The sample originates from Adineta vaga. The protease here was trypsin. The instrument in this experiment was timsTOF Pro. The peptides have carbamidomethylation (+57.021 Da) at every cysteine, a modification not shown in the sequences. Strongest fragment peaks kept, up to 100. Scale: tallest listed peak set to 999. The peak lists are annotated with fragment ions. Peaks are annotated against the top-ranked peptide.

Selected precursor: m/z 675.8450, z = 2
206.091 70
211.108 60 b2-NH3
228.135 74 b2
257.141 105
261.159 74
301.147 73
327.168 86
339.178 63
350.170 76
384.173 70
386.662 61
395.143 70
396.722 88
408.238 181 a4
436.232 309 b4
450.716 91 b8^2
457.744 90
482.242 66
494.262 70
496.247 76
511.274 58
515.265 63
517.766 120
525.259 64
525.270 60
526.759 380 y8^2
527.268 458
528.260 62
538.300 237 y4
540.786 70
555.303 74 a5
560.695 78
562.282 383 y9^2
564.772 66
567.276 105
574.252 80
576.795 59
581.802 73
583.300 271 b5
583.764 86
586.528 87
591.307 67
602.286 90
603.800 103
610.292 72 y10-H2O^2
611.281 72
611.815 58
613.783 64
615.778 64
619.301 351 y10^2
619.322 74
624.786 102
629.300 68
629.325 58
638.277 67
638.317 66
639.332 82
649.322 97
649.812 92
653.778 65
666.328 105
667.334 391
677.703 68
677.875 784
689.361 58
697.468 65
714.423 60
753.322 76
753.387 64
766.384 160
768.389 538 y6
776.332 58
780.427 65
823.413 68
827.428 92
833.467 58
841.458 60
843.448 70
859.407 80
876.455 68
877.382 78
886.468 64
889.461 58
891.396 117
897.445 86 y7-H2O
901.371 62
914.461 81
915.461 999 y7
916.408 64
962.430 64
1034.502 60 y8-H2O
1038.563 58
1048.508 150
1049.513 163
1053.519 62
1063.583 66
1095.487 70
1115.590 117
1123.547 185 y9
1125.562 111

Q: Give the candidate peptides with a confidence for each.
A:
1. LNAHFTESIYR (confident)

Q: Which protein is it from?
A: Dynein axonemal heavy chain 7 (XAT740_LOCUS21784, A0A814TYZ7, Adineta ricciae), residues 3327 to 3337 (other genes whose proteins hold it: 8).

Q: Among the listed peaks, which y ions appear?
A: y4, y6, y7, y8, y9 and y10.

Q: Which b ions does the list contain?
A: b2, b4, b5 and b8.